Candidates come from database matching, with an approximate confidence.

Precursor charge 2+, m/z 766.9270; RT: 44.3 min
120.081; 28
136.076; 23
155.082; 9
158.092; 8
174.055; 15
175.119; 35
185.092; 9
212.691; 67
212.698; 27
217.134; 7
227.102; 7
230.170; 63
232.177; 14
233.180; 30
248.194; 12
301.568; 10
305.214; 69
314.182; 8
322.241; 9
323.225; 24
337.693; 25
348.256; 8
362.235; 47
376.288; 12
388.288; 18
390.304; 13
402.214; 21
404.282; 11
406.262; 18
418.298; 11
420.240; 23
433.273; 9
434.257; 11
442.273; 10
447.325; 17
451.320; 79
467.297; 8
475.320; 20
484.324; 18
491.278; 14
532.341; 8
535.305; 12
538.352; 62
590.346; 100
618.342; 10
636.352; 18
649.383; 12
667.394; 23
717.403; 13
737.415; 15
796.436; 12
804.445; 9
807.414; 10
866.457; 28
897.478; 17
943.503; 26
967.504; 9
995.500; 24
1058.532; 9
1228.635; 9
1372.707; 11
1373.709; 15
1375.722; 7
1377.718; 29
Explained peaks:
y1 +K[+304.2071]: 451.320
y2 +S: 538.352
y3 +E: 667.394
y4 +E: 796.436
y5 +F: 943.503
y6 +D: 1058.532
b1 +[+304.2071]-G: 362.235
b2 +L: 475.320
b3 +D: 590.346
b4 +F: 737.415
b5 +E: 866.457
b6 +E: 995.500
y3-H2O: 649.383
a2: 447.325
a6: 967.504
imm(F): 120.081
intact tag: 305.214
Top candidate: [+304.2071]-GLDFEESK[+304.2071] (0.99)
PTMs: a TMTpro tag on the N-terminus and a TMTpro tag on K8; Molecular formula: C56[13C]14H111N11[15N]4O22; Backbone bonds with an ion: 7 of 7; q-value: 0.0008; Protein match: Transmembrane protein 132D (Tmem132d, Q76HP2); Protein's organism: Rattus norvegicus; Residues the ladder does not order: none

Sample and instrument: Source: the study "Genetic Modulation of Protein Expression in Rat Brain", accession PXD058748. Biological source: Rattus norvegicus. Sample details: material: whole brain. Enzyme: trypsin. Fragmentation by HCD; spectra measured on Orbitrap Fusion.